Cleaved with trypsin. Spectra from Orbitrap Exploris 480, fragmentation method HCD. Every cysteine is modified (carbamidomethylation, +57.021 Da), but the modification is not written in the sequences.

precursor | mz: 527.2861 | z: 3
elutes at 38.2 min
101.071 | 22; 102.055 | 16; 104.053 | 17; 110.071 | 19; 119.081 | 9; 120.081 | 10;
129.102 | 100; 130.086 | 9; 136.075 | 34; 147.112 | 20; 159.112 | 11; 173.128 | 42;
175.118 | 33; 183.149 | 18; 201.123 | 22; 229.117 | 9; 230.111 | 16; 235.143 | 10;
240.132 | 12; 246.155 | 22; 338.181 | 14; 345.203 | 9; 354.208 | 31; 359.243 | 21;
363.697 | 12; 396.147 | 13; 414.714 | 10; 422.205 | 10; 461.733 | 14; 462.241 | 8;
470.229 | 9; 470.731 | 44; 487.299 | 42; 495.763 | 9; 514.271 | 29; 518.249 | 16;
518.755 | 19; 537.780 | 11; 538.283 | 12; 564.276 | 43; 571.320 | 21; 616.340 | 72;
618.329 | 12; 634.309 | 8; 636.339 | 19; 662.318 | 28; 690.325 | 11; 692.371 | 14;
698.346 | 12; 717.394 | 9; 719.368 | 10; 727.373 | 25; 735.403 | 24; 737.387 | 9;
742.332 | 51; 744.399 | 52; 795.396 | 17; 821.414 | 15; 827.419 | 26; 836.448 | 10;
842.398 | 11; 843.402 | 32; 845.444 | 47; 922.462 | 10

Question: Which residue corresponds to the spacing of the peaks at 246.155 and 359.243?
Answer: The residue matching the gap of 113.088 is leucine or isoleucine (L/I), residue mass 113.084.

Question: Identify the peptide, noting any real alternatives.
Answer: {"KKDYTVTQEQLAR": "99%"}

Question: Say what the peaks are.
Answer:
ion	m/z
b(2)(2+)	129.10
y(5)	616.34
y(6)	744.40
y(7)	845.44
y(4)	487.30
int(TV-CO)	173.13
imm. Y	136.08
y(1)	175.12
y(6)-NH3	727.37
b(6)	735.40
int(TV)	201.12
imm. Q	101.07
y(2)	246.16
y(3)	359.24
b(5)	636.34
int(TQ)	230.11
imm. E	102.06
b(5)-H2O	618.33
y(6)-H2O(2+)	363.70
y(7)-NH3(2+)	414.71
b(7)	836.45
b(6)-H2O	717.39

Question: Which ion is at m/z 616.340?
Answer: m/z 616.340: y(5), the last 5 residues (EQLAR), charge 1+.

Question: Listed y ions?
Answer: y1, y2, y3, y4, y5, y6 and y7.

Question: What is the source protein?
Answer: Metalloregulator ArsR/SmtB family transcription factor (P2T59_06700, A0AAX3QTF6, Parabacteroides distasonis), residues 4 to 16 (not unique: other genes encoding it, 1).

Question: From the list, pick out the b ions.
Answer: b2, b5, b6 and b7.